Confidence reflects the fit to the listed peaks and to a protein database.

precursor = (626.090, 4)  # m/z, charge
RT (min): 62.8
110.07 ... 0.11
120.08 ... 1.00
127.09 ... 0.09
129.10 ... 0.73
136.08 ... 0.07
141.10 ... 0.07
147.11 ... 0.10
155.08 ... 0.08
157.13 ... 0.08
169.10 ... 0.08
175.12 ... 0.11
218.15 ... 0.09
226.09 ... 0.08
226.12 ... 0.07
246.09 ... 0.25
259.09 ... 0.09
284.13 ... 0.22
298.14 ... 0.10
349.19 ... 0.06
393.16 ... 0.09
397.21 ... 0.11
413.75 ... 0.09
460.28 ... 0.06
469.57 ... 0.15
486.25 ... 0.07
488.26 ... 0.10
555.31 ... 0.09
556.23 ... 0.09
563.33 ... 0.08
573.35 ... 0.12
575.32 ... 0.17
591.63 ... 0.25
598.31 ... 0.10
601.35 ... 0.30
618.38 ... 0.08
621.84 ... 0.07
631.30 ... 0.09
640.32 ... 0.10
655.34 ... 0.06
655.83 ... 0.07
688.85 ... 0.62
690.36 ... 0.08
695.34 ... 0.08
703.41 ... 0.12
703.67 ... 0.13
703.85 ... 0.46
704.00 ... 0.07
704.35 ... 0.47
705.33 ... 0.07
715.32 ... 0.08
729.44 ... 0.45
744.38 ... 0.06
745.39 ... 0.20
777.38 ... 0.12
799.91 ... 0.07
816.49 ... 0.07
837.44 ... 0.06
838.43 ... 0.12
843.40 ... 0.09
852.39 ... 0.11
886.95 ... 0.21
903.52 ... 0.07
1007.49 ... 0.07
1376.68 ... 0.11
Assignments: imm Y at 136.08, y(1) at 175.12, PGE internal at 284.13, PGEL internal at 397.21, b(7)(2+) at 413.75, y(4) at 460.28, b(4) at 488.26, b(10)(2+) at 563.33, a(5) at 573.35, y(5) at 575.32, y(16)(3+) at 591.63, b(5) at 601.35, precursor-NH3(4+) at 621.84, y(11)(2+) at 640.32, y(12)(2+) at 688.85, y(6) at 703.41, b(6) at 729.44, y(13)(2+) at 745.39, b(14)(2+) at 799.91, y(7) at 816.49, y(15)(2+) at 838.43, b(15)(2+) at 843.40, y(16)(2+) at 886.95, y(8) at 903.52, y(12) at 1376.68
Top hit: (+26)-RYAALKPGELPSC(cam)ESLKDTIAR
Chance of being right: 35%
Precursor neutral mass: 2500.331 Da

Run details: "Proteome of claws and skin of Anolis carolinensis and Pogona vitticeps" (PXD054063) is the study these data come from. Organisms in this study: Anolis carolinensis and Pogona vitticeps. Recorded for this sample: material: back skin. The sample was digested using trypsin. Tandem mass spectra were obtained on Orbitrap Exploris 480 by means of HCD fragmentation.